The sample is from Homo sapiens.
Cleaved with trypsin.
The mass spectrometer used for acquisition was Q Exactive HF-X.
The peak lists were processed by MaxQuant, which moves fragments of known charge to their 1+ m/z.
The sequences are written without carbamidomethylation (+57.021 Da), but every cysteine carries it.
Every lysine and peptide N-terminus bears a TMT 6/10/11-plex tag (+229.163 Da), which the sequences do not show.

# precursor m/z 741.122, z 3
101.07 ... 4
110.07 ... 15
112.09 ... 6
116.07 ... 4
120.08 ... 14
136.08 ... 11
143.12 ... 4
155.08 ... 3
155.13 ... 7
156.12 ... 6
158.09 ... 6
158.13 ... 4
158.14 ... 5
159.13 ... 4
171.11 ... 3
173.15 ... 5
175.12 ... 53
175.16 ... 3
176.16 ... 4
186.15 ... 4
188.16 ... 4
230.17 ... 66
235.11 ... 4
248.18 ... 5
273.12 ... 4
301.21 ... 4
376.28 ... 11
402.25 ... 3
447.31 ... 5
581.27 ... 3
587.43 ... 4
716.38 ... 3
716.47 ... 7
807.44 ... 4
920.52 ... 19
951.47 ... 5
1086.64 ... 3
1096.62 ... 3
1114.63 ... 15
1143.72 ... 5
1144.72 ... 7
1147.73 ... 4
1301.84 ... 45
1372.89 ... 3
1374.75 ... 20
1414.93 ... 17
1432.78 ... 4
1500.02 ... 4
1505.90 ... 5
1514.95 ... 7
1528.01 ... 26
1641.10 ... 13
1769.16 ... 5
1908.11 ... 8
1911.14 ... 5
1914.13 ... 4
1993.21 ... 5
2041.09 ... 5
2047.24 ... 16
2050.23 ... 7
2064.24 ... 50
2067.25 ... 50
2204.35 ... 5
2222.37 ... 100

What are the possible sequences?
KEIKDILIQYDR
Match probability: 99%

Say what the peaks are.
175.12 [y(1)] | 581.27 [y(4)] | 807.44 [y(6)] | 920.52 [y(7)] | 1505.90 [y(10)] | 587.43 [b(1)] | 716.47 [b(2)] | 1301.84 [b(5)] | 1414.93 [b(6)] | 1528.01 [b(7)] | 1641.10 [b(8)] | 1769.16 [b(9)] | 2047.24 [b(11)] | 158.09 [y(1)-NH3] | 273.12 [y(2)-NH3] | 1500.02 [a(7)] | 101.07 [immonium Q] | 112.09 [immonium R-NH3] | 136.08 [immonium Y] | 230.17 [cleaved tag]

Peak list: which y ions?
y1, y4, y6, y7 and y10.